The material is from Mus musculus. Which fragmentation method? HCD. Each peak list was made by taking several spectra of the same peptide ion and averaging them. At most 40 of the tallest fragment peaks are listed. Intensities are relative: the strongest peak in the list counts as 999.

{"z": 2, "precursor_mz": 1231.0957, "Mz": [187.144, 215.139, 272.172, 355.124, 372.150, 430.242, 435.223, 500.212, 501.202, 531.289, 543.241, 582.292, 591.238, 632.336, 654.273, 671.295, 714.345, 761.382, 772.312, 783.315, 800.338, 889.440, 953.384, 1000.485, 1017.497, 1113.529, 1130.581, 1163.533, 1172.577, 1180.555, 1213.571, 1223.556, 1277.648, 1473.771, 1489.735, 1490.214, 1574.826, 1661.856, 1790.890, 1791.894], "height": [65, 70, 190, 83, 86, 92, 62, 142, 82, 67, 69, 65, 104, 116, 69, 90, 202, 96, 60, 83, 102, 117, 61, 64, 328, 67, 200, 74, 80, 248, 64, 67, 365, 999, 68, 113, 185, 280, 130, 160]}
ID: AVEENQESTPVFIQQETTGTPR (secure)
Elemental formula: C104H165N29O40; Monoisotopic mass: 2460.1769 Da; Intensity explained: 69%; Cleavages seen: 14 of 21; Organism: Mus musculus; Order taken from the database: A1-N5, P10-V11, G19-T20, P21-R22
Ion assignments: y2 = 272.172; y4 = 430.242; y5 = 531.289; y6 = 632.336; y7 = 761.382; y8 = 889.440; y9 = 1017.497; y10 = 1130.581; y11 = 1277.648; y13 = 1473.771; y14 = 1574.826; y15 = 1661.856; y16 = 1790.890; b5 = 543.241; b6 = 671.295; b7 = 800.338; b6-NH3 = 654.273; b7-NH3 = 783.315; ENQ internal = 372.150; EENQ internal = 501.202; y16 iso1 = 1791.894